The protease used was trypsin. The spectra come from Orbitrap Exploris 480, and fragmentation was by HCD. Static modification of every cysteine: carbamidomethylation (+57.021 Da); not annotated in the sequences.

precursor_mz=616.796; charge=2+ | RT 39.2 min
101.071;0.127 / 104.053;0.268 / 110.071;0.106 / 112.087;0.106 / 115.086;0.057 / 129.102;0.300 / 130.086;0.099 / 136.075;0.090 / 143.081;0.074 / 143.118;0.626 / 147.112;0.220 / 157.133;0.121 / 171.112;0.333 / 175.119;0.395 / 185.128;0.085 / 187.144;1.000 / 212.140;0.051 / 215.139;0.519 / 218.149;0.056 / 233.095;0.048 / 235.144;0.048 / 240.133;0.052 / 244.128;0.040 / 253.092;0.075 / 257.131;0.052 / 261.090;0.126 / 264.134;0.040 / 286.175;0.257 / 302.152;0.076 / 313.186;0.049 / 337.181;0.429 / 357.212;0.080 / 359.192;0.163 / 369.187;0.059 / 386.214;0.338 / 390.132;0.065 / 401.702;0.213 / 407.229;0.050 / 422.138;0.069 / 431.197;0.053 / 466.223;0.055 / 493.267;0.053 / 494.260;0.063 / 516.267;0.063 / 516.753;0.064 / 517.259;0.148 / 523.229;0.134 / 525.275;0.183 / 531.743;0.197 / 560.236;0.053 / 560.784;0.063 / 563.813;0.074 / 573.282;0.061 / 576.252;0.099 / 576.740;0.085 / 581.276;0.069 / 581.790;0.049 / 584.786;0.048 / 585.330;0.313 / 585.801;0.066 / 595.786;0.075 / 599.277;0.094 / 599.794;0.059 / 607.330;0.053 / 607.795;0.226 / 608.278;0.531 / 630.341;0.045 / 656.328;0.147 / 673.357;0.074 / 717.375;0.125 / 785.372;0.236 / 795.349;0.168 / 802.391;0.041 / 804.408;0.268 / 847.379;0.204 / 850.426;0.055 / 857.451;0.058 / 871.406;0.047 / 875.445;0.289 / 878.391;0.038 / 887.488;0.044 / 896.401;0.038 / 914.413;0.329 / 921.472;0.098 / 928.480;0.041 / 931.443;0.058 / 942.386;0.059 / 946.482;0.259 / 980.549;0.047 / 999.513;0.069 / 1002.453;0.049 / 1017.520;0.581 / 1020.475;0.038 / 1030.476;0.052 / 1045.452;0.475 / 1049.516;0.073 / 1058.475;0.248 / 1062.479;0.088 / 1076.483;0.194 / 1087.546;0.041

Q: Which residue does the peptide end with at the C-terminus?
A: Arginine [R].

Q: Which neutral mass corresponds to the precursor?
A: Subtract 1.00728 from the m/z and multiply the result by 2: 1231.577 Da.

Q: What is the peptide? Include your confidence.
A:
  AVMEEMRPNR: almost certain

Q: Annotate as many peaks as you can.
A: M immonium = 104.053 | R-17 immonium = 112.087 | a2 = 143.118 | b2 = 171.112 | y1 = 175.119 | internal ME-28 = 233.095 | internal ME = 261.090 | b3 = 302.152 | y5^2+ = 337.181 | y3-17 = 369.187 | y3 = 386.214 | internal MEE = 390.132 | y6^2+ = 401.702 | b4 = 431.197 | y7^2+ = 466.223 | y8-17^2+ = 523.229 | y8^2+ = 531.743 | b5 = 560.236 | y9^2+ = 581.276 | parent-18^2+ = 607.795 | parent-17^2+ = 608.278 | y5-17 = 656.328 | y5 = 673.357 | y6-17 = 785.372 | y6 = 802.391 | b7 = 847.379 | y7-17 = 914.413 | y7 = 931.443 | a9 = 1030.476 | y8-17 = 1045.452 | b9 = 1058.475 | y8 = 1062.479
Another precursor seems to contribute: QYM[Oxidation]GEDSPYK, charge 2, m/z 617.26; its peaks: y1 = 147.112 | y3 = 407.229 | y4 = 494.260 | y7 = 795.349 | y8 = 942.386